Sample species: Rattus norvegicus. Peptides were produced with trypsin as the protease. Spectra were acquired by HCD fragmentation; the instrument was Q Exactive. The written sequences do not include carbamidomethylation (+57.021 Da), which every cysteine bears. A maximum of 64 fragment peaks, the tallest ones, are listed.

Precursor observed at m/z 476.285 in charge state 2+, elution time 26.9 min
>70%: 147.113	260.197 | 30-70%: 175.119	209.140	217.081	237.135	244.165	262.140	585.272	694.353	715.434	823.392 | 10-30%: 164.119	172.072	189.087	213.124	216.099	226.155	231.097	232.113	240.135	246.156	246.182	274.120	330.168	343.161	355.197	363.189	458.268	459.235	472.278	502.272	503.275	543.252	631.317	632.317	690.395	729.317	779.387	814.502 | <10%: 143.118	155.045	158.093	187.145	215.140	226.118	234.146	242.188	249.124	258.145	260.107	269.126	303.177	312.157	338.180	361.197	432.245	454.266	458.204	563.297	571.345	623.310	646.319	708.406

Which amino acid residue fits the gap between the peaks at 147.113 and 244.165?
It works out to 97.052, which fits proline (P) (residue mass 97.053).

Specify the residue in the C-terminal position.
K (lysine).

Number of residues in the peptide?
Number of residues: 8.

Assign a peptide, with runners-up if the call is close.
HVTLKEPK
Confidence in the match: secure
Other possibilities: none close

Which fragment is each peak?
y1 147.113, a2 209.140, y2 244.165, b2 237.135, y6 715.434, TLKE internal 472.278, b6-H2O 690.395, y3-H2O 355.197, y2-H2O 226.155, y7 814.502, b6 708.406, b3 338.180

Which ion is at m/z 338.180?
You are looking at b3 at m/z 338.180, which corresponds to the first 3 residues (HVT), charge 1+.